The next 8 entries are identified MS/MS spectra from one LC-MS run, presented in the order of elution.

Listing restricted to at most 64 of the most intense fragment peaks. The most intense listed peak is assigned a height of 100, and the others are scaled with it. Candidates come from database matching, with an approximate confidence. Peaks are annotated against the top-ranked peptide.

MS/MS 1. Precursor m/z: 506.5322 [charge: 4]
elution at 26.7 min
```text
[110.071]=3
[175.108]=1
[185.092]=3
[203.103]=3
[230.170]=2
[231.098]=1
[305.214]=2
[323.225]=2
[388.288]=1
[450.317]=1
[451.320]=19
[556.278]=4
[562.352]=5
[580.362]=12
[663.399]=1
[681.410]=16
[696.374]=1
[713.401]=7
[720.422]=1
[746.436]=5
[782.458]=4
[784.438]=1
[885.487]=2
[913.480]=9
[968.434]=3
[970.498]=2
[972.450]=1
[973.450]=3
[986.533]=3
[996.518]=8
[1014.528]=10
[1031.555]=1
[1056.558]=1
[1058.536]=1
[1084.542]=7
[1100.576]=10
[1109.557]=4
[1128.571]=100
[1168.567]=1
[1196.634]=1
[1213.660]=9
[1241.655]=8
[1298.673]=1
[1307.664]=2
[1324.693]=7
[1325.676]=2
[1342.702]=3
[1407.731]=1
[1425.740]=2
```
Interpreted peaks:
m/z 451.320: y1
m/z 580.362: y2
m/z 681.410: y3
m/z 782.458: y4
m/z 1425.740: y10
m/z 713.401: b3
m/z 784.438: b4
m/z 913.480: b5
m/z 1014.528: b6
m/z 1128.571: b7
m/z 1241.655: b8
m/z 1342.702: b9
m/z 562.352: y2-H2O
m/z 663.399: y3-H2O
m/z 1407.731: y10-H2O
m/z 696.374: b3-NH3
m/z 996.518: b6-H2O
m/z 556.278: b7-NH3 2+
m/z 1324.693: b9-H2O
m/z 1325.676: b9-NH3
m/z 885.487: a5
m/z 986.533: a6
m/z 1100.576: a7
m/z 1213.660: a8
m/z 175.108: TT-CO internal
m/z 185.092: TT-H2O internal
m/z 203.103: TT internal
m/z 231.098: ET internal
m/z 110.071: H immonium
m/z 305.214: intact tag
Interpretation: (+304.21)-RHDAETNITTEK(+304.21) - 99%
Chemical formula: C73[13C]14H145N21[15N]4O29
Precursor mass error: +0.3 ppm
Share of listed intensity explained: 86%
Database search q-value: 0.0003

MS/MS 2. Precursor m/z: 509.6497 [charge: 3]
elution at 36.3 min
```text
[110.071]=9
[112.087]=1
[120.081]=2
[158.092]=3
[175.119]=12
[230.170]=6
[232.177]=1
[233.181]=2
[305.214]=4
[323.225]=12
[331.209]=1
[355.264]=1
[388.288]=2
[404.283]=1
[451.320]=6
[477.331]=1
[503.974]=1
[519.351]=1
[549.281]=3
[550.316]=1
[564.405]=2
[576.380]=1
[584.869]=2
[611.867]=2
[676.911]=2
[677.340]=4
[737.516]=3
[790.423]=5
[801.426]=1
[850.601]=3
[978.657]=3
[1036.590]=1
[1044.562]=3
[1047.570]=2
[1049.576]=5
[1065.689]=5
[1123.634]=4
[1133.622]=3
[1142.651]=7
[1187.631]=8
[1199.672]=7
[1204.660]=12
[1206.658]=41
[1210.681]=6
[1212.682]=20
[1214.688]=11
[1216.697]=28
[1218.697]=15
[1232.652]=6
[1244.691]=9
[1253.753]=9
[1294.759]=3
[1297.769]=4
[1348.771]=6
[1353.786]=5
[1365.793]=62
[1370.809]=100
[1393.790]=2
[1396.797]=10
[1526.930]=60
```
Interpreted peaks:
m/z 175.119: y1
m/z 331.209: y3
m/z 549.281: y5
m/z 677.340: y6
m/z 790.423: y7
m/z 737.516: b1
m/z 850.601: b2
m/z 978.657: b3
m/z 1065.689: b4
m/z 1253.753: b6
m/z 676.911: b7 2+
m/z 158.092: y1-NH3
m/z 503.974: parent-NH3 3+
m/z 1526.930: parent
m/z 112.087: R-NH3 immonium
m/z 305.214: intact tag
Interpretation: (+304.21)-K(+304.21)IQSMGVR - 90%
Chemical formula: C54[13C]14H121N15[15N]4O17S
Precursor mass error: +0.9 ppm
Share of listed intensity explained: 21%
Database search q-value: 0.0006

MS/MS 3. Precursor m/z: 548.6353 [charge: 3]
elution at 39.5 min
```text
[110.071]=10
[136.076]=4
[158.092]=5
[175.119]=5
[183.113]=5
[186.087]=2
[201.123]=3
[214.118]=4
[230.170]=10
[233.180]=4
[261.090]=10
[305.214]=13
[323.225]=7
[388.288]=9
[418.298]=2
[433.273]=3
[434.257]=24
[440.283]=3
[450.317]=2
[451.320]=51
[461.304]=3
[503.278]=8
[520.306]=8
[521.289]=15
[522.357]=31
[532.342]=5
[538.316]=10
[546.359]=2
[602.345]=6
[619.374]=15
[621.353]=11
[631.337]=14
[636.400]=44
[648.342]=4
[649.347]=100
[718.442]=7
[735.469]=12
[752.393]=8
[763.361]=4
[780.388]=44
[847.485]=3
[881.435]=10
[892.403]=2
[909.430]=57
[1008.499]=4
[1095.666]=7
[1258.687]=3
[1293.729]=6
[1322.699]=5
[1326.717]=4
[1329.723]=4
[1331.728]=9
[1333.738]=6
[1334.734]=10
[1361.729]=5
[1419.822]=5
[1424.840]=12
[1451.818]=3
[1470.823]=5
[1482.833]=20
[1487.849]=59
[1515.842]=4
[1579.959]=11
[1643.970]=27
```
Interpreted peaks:
m/z 451.320: y1
m/z 522.357: y2
m/z 636.400: y3
m/z 735.469: y4
m/z 434.257: b1
m/z 521.289: b2
m/z 649.347: b3
m/z 780.388: b4
m/z 909.430: b5
m/z 1008.499: b6
m/z 619.374: y3-NH3
m/z 718.442: y4-NH3
m/z 847.485: y5-NH3
m/z 503.278: b2-H2O
m/z 631.337: b3-H2O
m/z 763.361: b4-NH3
m/z 892.403: b5-NH3
m/z 621.353: a3
m/z 752.393: a4
m/z 881.435: a5
m/z 158.092: NA-CO internal
m/z 186.087: NA internal
m/z 214.118: VN internal
m/z 261.090: ME internal
m/z 305.214: intact tag
Interpretation: (+304.21)-ESQMEVNAK(+304.21) - 99%
Chemical formula: C57[13C]14H120N14[15N]4O23S
Precursor mass error: -0.3 ppm
Share of listed intensity explained: 62%
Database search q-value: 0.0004

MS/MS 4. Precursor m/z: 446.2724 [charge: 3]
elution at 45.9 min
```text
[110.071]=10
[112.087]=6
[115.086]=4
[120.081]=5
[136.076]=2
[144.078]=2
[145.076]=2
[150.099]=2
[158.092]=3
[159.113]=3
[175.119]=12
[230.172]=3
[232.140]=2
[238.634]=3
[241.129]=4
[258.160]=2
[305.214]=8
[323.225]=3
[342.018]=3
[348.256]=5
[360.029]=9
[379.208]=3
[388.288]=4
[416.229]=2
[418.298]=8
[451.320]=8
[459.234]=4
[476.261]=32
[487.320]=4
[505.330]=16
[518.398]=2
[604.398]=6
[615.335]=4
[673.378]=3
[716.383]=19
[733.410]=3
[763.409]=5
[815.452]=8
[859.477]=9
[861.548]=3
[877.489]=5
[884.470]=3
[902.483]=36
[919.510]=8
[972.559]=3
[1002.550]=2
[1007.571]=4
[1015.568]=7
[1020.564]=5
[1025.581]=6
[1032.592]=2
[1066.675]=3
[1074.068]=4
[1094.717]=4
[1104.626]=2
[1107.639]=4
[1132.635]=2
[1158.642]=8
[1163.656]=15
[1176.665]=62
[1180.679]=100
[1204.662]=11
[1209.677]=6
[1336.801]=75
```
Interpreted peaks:
m/z 175.119: y1
m/z 232.140: y2
m/z 379.208: y3
m/z 476.261: y4
m/z 238.634: y4 2+
m/z 733.410: y6
m/z 919.510: y8
m/z 418.298: b1
m/z 505.330: b2
m/z 604.398: b3
m/z 861.548: b5
m/z 158.092: y1-NH3
m/z 459.234: y4-NH3
m/z 615.335: y5-NH3
m/z 716.383: y6-NH3
m/z 815.452: y7-NH3
m/z 902.483: y8-NH3
m/z 487.320: b2-H2O
m/z 1336.801: parent
m/z 112.087: R-NH3 immonium
m/z 120.081: F immonium
m/z 305.214: intact tag
Interpretation: (+304.21)-LSVTRPFGR - 99%
Chemical formula: C54[13C]7H102N16[15N]2O15
Precursor mass error: +0.5 ppm
Share of listed intensity explained: 44%
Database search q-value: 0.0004

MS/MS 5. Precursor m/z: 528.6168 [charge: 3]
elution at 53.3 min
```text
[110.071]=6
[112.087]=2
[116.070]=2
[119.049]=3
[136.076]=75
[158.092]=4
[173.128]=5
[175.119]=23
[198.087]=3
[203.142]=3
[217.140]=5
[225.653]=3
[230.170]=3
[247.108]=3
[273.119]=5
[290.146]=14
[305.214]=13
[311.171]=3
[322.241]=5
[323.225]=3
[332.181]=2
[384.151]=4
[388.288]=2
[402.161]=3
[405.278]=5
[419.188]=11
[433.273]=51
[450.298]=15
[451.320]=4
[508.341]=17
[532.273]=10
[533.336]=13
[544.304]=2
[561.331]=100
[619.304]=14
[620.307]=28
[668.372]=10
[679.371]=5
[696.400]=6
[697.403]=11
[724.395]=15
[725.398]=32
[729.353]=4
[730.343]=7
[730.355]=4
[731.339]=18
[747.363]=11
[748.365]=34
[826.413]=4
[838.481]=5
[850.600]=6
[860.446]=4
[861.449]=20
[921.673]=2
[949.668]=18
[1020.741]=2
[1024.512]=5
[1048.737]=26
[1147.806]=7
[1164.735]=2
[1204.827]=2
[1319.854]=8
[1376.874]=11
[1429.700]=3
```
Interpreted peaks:
m/z 175.119: y1
m/z 290.146: y2
m/z 419.188: y3
m/z 532.273: y4
m/z 619.304: y5
m/z 747.363: y6
m/z 860.446: y7
m/z 433.273: b1
m/z 561.331: b2
m/z 724.395: b3
m/z 158.092: y1-NH3
m/z 273.119: y2-NH3
m/z 402.161: y3-NH3
m/z 729.353: y6-H2O
m/z 730.343: y6-NH3
m/z 544.304: b2-NH3
m/z 405.278: a1
m/z 533.336: a2
m/z 696.400: a3
m/z 112.087: R-NH3 immonium
m/z 136.076: Y immonium
m/z 305.214: intact tag
Interpretation: (+304.21)-QQYLQSIEDR - 99%
Chemical formula: C62[13C]7H111N17[15N]2O23
Precursor mass error: +0.6 ppm
Share of listed intensity explained: 52%
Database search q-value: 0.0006

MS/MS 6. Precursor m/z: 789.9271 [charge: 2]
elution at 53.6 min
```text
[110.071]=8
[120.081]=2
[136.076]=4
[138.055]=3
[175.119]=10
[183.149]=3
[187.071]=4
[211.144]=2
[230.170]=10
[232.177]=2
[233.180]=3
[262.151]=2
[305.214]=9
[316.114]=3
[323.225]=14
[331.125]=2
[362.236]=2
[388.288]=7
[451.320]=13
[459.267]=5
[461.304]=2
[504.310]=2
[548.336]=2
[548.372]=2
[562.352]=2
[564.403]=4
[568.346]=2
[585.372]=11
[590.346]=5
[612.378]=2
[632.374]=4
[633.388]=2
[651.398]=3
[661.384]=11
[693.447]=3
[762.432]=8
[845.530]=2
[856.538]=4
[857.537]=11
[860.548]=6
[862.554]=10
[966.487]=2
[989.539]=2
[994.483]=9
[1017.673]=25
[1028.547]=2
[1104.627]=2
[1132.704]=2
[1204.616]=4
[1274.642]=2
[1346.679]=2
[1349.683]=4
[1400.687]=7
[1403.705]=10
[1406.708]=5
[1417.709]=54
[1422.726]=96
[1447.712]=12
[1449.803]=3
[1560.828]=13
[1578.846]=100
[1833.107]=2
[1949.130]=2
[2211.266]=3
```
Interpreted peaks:
m/z 175.119: y1
m/z 262.151: y2
m/z 585.372: y5
m/z 1017.673: y6
m/z 1132.704: y7
m/z 632.374: y8 2+
m/z 1449.803: y10
m/z 187.071: b2
m/z 316.114: b3
m/z 994.483: b6
m/z 1204.616: b8
m/z 568.346: y5-NH3
m/z 966.487: a6
m/z 1578.846: parent
m/z 305.214: intact tag
Interpretation: (+42.01)-SGEMDK(+304.21)PLISR - 90%
Chemical formula: C61[13C]7H116N16[15N]2O22S
Precursor mass error: -0.7 ppm
Share of listed intensity explained: 34%
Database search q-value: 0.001

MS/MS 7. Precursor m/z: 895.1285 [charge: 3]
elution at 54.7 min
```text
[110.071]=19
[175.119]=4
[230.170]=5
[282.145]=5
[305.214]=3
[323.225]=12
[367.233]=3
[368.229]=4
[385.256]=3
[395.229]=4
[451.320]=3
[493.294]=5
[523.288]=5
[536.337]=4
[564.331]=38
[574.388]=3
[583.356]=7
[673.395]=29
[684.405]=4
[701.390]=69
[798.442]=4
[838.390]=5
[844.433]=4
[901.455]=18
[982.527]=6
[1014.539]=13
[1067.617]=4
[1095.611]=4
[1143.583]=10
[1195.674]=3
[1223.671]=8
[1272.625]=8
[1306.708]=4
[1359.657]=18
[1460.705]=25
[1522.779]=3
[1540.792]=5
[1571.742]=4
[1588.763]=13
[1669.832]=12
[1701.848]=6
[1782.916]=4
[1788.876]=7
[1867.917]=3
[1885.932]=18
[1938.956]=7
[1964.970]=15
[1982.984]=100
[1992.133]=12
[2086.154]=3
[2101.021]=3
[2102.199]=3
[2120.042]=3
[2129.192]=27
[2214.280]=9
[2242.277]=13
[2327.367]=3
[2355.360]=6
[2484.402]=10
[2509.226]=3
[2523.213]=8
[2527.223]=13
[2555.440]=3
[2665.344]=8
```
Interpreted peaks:
m/z 175.119: y1
m/z 385.256: y3
m/z 583.356: y5
m/z 684.405: y6
m/z 844.433: y7
m/z 901.455: y8
m/z 1014.539: y9
m/z 1143.583: y10
m/z 1272.625: y11
m/z 1359.657: y12
m/z 1460.705: y13
m/z 1588.763: y14
m/z 1701.848: y15
m/z 1788.876: y16
m/z 1885.932: y17
m/z 1982.984: y18
m/z 2120.042: y19
m/z 493.294: b2
m/z 564.331: b3
m/z 701.390: b4
m/z 798.442: b5
m/z 982.527: b7
m/z 1095.611: b8
m/z 1223.671: b9
m/z 1540.792: b12
m/z 1669.832: b13
m/z 1782.916: b14
m/z 2101.021: b17
m/z 368.229: y3-NH3
m/z 1571.742: y14-NH3
m/z 1867.917: y17-H2O
m/z 1964.970: y18-H2O
m/z 1306.708: b10-H2O
m/z 1522.779: b12-H2O
m/z 536.337: a3
m/z 673.395: a4
m/z 1067.617: a8
m/z 1195.674: a9
m/z 282.145: PPS internal
m/z 395.229: PPSL internal
m/z 523.288: PPSLQ internal
m/z 110.071: H immonium
m/z 305.214: intact tag
Interpretation: (+304.21)-STAHPPSLQTSEELGC(+57.02)TPTPLR - 99%
Chemical formula: C108[13C]7H188N30[15N]2O39S
Precursor mass error: +1.1 ppm
Share of listed intensity explained: 77%
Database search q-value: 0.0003

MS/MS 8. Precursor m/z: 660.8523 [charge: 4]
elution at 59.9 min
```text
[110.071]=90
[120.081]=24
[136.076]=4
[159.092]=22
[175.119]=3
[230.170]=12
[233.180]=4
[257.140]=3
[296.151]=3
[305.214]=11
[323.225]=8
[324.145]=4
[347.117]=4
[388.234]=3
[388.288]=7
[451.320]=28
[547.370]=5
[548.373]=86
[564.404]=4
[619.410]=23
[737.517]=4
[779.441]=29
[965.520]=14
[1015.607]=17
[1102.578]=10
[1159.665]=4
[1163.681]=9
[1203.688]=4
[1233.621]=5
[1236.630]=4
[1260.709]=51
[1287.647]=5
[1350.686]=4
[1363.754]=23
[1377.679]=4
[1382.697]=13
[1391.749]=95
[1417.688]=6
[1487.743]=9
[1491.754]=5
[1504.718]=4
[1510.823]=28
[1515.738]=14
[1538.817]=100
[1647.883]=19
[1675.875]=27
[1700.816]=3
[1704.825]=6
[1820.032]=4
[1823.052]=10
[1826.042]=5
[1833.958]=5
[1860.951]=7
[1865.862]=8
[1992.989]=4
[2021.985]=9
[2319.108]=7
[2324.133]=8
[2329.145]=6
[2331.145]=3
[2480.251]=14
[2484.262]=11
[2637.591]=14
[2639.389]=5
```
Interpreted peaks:
m/z 451.320: y1
m/z 548.373: y2
m/z 619.410: y3
m/z 779.441: y4
m/z 965.520: y5
m/z 1102.578: y6
m/z 737.517: b1
m/z 1015.607: b3
m/z 1203.688: b5
m/z 1260.709: b6
m/z 1391.749: b7
m/z 1538.817: b8
m/z 1675.875: b9
m/z 2021.985: b11
m/z 1363.754: a7
m/z 1510.823: a8
m/z 1647.883: a9
m/z 296.151: HW-CO internal
m/z 324.145: HW internal
m/z 347.117: WC(+57.02) internal
m/z 110.071: H immonium
m/z 120.081: F immonium
m/z 136.076: Y immonium
m/z 159.092: W immonium
m/z 305.214: intact tag
Interpretation: (+304.21)-K(+304.21)YDSTGMFHWC(+57.02)APK(+304.21) - 99%
Chemical formula: C102[13C]21H185N23[15N]6O30S2
Precursor mass error: -0.4 ppm
Share of listed intensity explained: 74%
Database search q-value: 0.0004

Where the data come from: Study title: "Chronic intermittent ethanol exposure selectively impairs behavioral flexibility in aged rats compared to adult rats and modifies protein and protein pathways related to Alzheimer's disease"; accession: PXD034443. Taxonomy: Rattus norvegicus. The sample: material: hippocampus; time: young adult (8 weeks old at start); tmt mix: ethanol gavage and water gavage rats; fraction: 18. The protease here was trypsin. Run on Q Exactive HF.